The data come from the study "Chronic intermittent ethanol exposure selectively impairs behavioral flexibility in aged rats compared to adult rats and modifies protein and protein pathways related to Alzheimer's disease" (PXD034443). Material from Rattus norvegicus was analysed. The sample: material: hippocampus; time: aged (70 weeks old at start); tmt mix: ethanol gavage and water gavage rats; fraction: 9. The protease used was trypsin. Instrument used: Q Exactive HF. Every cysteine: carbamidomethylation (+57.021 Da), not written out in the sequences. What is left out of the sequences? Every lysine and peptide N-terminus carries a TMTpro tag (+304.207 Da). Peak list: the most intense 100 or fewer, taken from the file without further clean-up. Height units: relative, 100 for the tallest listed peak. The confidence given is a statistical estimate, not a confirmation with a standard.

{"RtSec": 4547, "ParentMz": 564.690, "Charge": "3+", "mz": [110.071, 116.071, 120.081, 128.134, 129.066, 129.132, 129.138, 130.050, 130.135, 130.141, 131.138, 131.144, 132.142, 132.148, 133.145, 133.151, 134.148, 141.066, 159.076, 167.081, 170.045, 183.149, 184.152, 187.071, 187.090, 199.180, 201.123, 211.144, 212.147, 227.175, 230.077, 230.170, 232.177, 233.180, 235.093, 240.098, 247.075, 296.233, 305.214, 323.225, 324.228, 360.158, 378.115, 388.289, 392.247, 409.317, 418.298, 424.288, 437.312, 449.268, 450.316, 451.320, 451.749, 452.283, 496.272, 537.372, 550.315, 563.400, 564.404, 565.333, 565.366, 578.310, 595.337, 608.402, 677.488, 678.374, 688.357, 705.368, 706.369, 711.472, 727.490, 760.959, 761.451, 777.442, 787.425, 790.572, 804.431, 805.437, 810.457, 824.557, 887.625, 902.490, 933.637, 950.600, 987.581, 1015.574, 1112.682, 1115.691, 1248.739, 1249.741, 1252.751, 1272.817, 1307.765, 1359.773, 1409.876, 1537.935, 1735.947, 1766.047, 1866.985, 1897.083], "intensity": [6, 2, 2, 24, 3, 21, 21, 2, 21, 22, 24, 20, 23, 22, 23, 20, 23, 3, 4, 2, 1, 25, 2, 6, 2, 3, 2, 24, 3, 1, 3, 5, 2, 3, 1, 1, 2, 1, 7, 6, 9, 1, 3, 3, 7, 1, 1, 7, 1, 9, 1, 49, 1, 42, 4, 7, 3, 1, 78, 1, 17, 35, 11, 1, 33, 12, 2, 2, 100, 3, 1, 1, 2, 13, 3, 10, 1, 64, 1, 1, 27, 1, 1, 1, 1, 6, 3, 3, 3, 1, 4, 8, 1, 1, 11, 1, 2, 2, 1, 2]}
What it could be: {"SGEQVPLLLK": 0.99}
Calculated monoisotopic mass: 1691.0479 Da; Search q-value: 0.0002; Source protein: Vacuolar protein sorting-associated protein 16 homolog (Vps16, A6HQ90); Protein positions: 545-554
Fragment assignments:
706.369  b4+
805.437  b5+
451.320  y1+
578.310  b3+
677.488  y3+
887.625  y5+
183.149  int. PL-CO
211.144  int. PL
128.134  tag reporter
131.138  tag reporter
132.142  tag reporter
134.148  tag reporter
133.145  tag reporter
130.141  tag reporter
132.148  tag reporter
129.132  tag reporter
129.138  tag reporter
130.135  tag reporter
131.144  tag reporter
133.151  tag reporter
777.442  a5+
678.374  a4+
790.572  y4+
449.268  b2+
324.228  int. PLL
392.247  b1+
305.214  cleaved tag
1015.574  b7+
187.071  int. GE
159.076  int. GE-CO
787.425  b5-H2O+
212.147  int. PL isotope
550.315  a3+
199.180  int. LL-CO
184.152  int. PL-CO isotope
688.357  b4-H2O+
227.175  int. LL
987.581  a7+
902.490  b6+
437.312  int. PLLL